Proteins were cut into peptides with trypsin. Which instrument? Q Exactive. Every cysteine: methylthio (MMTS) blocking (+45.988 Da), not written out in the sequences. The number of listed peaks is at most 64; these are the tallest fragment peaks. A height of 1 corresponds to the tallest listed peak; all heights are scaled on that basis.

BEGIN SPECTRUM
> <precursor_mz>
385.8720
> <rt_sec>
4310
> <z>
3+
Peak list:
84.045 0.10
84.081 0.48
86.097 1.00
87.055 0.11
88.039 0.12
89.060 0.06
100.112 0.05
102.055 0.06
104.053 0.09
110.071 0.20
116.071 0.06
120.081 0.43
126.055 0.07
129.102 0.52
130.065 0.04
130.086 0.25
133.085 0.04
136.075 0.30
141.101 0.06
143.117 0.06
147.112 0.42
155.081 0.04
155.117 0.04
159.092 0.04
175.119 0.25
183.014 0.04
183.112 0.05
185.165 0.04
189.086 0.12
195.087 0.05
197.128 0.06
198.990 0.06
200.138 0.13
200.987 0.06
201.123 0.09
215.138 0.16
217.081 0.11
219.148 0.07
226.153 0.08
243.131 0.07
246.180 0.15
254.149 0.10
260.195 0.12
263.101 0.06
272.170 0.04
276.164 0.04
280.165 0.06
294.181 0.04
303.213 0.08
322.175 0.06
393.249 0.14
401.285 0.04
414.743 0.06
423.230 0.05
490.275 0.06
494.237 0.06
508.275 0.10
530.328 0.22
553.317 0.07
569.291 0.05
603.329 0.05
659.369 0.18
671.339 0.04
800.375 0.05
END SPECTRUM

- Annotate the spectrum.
  86.097 immonium L/I; 129.102 y(1)-H2O; 84.081 immonium K-NH3; 120.081 immonium F; 147.112 y(1); 136.075 immonium Y; 130.086 y(1)-NH3; 246.180 y(2); 393.249 y(3); 200.138 a(2); 88.039 immonium D; 87.055 a(1); 84.045 immonium E-H2O; 508.275 y(4); 102.055 immonium E; 197.128 y(3)^2; 263.101 internal-DF; 800.375 y(6); 671.339 y(5)

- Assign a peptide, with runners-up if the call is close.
  NIKEYDFVK, probability 0.99

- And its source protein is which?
  DNA mismatch repair protein MSH6 (MSH6, Q03834), residues 601 to 609.

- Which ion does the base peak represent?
  It is immonium L/I at m/z 86.097: the immonium ion of leucine or isoleucine.

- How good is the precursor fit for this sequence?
  Theoretical m/z = 385.8730, thus error = -2.6 ppm.